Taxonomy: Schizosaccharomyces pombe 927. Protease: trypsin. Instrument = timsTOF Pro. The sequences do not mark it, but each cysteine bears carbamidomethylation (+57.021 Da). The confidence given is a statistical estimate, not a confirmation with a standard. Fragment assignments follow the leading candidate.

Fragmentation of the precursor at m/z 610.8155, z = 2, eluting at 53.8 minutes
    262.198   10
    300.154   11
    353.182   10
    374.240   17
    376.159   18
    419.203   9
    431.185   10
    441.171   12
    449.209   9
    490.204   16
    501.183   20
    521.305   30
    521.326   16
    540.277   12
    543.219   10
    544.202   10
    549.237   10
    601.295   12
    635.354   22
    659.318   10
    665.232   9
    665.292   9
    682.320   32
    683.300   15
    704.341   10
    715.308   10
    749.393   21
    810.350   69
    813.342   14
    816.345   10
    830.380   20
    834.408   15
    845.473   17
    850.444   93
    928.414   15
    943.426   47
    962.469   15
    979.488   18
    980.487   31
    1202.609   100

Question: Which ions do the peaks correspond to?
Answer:
353.182	b3-H2O
374.240	y3
376.159	internal NNF
490.204	internal NNFN
521.305	y4
635.354	y5
682.320	b6-H2O
683.300	b6-NH3
749.393	y6
850.444	y7
943.426	b8-H2O
962.469	y8-NH3
979.488	y8

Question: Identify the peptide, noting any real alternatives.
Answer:
- QLETNNFNIK	99%

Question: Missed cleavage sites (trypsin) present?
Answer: No missed cleavages.

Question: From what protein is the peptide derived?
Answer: Cytochrome c oxidase assembly protein cox20, mitochondrial (cox20, G2TRP9), residues 85 to 94.